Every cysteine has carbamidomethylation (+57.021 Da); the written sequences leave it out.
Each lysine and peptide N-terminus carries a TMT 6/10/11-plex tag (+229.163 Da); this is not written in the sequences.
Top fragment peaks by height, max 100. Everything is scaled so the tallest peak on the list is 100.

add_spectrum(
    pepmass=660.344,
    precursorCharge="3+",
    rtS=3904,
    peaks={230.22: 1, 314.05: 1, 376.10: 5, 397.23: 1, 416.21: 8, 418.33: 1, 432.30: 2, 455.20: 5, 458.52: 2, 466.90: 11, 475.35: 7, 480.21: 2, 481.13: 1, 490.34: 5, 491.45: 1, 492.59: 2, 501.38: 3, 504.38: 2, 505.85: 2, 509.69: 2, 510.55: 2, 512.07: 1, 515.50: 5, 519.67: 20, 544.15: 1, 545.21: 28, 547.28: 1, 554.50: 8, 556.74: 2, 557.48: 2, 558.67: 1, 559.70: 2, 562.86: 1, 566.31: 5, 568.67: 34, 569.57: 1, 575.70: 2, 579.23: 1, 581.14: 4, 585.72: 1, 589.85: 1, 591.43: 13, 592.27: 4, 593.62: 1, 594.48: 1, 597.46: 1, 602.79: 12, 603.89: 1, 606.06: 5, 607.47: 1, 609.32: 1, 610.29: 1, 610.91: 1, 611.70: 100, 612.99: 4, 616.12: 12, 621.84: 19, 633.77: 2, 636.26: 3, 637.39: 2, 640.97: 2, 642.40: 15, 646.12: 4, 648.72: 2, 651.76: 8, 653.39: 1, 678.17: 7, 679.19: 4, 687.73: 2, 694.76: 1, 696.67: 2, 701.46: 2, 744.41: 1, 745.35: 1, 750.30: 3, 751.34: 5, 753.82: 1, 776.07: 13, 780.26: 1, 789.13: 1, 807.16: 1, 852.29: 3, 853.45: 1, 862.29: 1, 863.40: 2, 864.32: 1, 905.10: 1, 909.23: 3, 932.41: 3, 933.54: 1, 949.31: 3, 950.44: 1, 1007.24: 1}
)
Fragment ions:
y2 +NK 490.34
y3 +T 591.43
y4 +C 751.34
y5 +T 852.29
y6(2+) +P 475.35
b2 +LH 480.21
b4 +VG 636.26
b6 +NI 863.40
y10-H3PO4(2+) 651.76
b8-H3PO4(2+) 515.50
b10-H3PO4(2+) 646.12
b7-H3PO4(2+) or y6-NH3(2+) 466.90
y2+i 491.45
y3+i 592.27
y5+i 853.45
b6+i 864.32
Shortlist:
  LHVGNIS(ph)PTCTNK, 98%
Modified residues: phosphorylation on S7
Monoisotopic mass: 1978.0113 Da
Explained intensity: 16%
From protein: RNA-binding protein 4 (RBM4, Q9BWF3)
Protein positions: 80-92
Residues whose order the peaks leave open: L1-H2, V3-G4, N5-I6, N12-K13

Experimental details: Organism of origin: Homo sapiens. Recorded for this sample: strain: HEK293T; material: cells; extract: phosphopeptide enrichment (Fe-NTA); fraction: 1. Enzyme: trypsin. Mass spectrometer: Orbitrap Fusion Lumos. Fragmentation method: CID. Fragment m/z values are accurate only to about 0.5.